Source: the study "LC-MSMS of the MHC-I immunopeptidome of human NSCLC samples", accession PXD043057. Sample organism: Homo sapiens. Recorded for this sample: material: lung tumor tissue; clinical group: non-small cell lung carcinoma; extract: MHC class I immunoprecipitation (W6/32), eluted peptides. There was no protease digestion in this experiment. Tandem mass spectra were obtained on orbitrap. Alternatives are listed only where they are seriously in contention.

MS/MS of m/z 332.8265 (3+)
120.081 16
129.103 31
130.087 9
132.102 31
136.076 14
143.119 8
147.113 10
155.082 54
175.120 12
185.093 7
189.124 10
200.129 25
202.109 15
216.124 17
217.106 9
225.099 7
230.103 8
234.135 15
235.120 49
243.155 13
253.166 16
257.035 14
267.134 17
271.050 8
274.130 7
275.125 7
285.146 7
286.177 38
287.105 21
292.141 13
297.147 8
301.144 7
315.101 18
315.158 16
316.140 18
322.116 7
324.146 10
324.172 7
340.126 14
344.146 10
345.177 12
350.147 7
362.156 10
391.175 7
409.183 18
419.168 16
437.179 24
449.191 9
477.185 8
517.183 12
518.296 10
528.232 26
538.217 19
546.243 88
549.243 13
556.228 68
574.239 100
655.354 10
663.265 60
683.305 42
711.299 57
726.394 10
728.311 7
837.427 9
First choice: HPDSHHPGL, confident
Calculated monoisotopic mass: 995.4573 Da; Precursor error: +0.3 ppm; Intensity explained: 49%; Species: Homo sapiens; Observed mass: 995.458 Da
Peaks accounted for: 132.102 y1, 189.124 y2, 217.106 b2-H2O, 235.120 b2, 286.177 y3, 292.141 internal HPG, 322.116 internal DSH-H2O, 340.126 internal DSH, 344.146 internal SHH-H2O, 350.147 b3, 362.156 internal SHH, 409.183 a4, 419.168 b4-H2O, 437.179 b4, 477.185 internal DSHH, 546.243 a5, 556.228 b5-H2O, 574.239 b5, 683.305 a6, 711.299 b6